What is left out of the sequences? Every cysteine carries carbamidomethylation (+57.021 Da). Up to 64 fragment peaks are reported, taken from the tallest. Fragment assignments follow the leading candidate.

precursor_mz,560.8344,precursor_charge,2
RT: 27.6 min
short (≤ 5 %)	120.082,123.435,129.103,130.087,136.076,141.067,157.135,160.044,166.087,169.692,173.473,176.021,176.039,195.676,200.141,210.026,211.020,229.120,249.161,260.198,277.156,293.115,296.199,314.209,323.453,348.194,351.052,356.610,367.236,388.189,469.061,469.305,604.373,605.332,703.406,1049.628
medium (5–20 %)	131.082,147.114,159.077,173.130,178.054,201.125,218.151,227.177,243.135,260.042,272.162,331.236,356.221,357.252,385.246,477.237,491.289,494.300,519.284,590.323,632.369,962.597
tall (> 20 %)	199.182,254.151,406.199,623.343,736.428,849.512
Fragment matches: y1 +K = 147.114 | y2 +A = 218.151 | y3 +I = 331.236 | y4 +Y = 494.300 | y5 +E = 623.343 | y6 +I = 736.428 | y7 +I = 849.512 | y8 +L = 962.597 | y9 +S = 1049.628 | b2 +AS = 159.077 | b3 +L = 272.162 | b4 +I = 385.246 | y1-H2O = 129.103 | y1-NH3 = 130.087 | y2-H2O = 200.141 | y2-NH3 = 201.125 | y3-NH3 = 314.209 | y5-H2O = 605.332 | b2-H2O = 141.067 | b3-H2O = 254.151 | b4-H2O = 367.236 | a2 = 131.082 | a4 = 357.252 | internal-LI-CO = 199.182 | internal-LI = 227.177 | internal-IE = 243.135 | internal-YI-CO = 249.161 | internal-YI = 277.156 | internal-EY = 293.115 | internal-YIA = 348.194 | internal-IIE = 356.221 | internal-IEY-H2O = 388.189 | internal-IEY = 406.199 | internal-LIIE = 469.305 | internal-EYIA = 477.237 | internal-IIEY = 519.284 | imm(Y) = 136.076
Proposed peptides: {"ASLIIEYIAK": "high, 99%"}
PTMs: none | Molecular formula: C53H89N11O15 | Calculated mass: 1119.6540 Da | Share of listed intensity explained: 83% | Backbone bonds with an ion: 9 of 9 | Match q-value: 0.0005 | Protein match: Trigger factor (tig, Q1PW16) | Position in protein: 359-368 | Observed mass: 1119.654 Da | Order not shown by the fragments: none

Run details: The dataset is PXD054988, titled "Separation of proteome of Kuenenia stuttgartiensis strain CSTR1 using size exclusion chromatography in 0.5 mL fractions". organism=Candidatus Kuenenia stuttgartensis. Sample details: run type: fraction series; strain: CSTR1; material: cell extract; extract: size exclusion fraction F17 (0.5 mL); fraction: F17. Protein cleavage by trypsin. Instrument = Orbitrap Fusion; fragmentation = HCD.